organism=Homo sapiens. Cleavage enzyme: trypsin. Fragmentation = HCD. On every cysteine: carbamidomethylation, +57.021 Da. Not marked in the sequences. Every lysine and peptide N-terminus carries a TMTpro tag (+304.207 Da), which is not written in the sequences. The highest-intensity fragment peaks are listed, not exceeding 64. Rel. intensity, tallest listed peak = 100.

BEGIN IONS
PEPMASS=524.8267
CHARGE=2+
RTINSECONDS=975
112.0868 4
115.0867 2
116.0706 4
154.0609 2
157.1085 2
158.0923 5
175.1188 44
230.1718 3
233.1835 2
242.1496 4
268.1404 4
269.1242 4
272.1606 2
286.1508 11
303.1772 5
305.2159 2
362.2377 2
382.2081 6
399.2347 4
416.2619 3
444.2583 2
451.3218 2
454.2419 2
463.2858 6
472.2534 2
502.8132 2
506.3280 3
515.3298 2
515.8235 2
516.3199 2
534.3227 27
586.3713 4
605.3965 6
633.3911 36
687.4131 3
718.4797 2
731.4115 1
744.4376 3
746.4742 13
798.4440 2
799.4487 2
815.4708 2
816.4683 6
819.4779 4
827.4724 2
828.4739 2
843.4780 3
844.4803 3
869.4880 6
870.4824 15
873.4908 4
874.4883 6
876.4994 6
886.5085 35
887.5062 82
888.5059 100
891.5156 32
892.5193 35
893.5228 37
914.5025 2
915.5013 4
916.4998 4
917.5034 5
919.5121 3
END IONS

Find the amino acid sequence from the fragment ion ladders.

A neutral mass of 1047.639 Da follows from the precursor at m/z 524.8267 with charge 2+.

For the y series, read from the C-terminus and start from water plus a proton (19.018):
y1 175.1188: +156.1010 = R
y2 303.1772: +128.0584 = Q
y3 416.2619: +113.0847 = L/I
y4 515.3298: +99.0679 = V
y5 586.3713: +71.0415 = A
y6 687.4131: +101.0418 = T
How far from the last y ion to MH+? 361.23 = G with the terminal +304.21

b series, read from the N-terminus, beginning at a proton (1.007):
b1 362.2377: +361.2304 = G with the terminal +304.21
b2 463.2858: +101.0481 = T
b3 534.3227: +71.0369 = A
b4 633.3911: +99.0684 = V
b5 746.4742: +113.0831 = L/I
The whole peptide (MH+ - H2O) lies 284.16 above the last b ion, matching a gap that may be Q + R (this step gives no order)

Peptide matched to the spectrum: GTAVLQR, computed mass 1047.636 Da. Telling L from I takes more than these masses.

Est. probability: 99%
Peak annotations: 175.1188 is y1 +R; 303.1772 is y2 +Q; 416.2619 is y3 +L; 515.3298 is y4 +V; 586.3713 is y5 +A; 687.4131 is y6 +T; 362.2377 is b1 +G; 463.2858 is b2 +T; 534.3227 is b3 +A; 633.3911 is b4 +V; 746.4742 is b5 +L; 157.1085 is y1-H2O; 158.0923 is y1-NH3; 286.1508 is y2-NH3; 399.2347 is y3-NH3; 506.3280 is a3; 605.3965 is a4; 718.4797 is a5; 515.8235 is p-H2O++; 516.3199 is p-NH3++; 272.1606 is int. TAV; 112.0868 is immonium R-NH3; 305.2159 is cleaved tag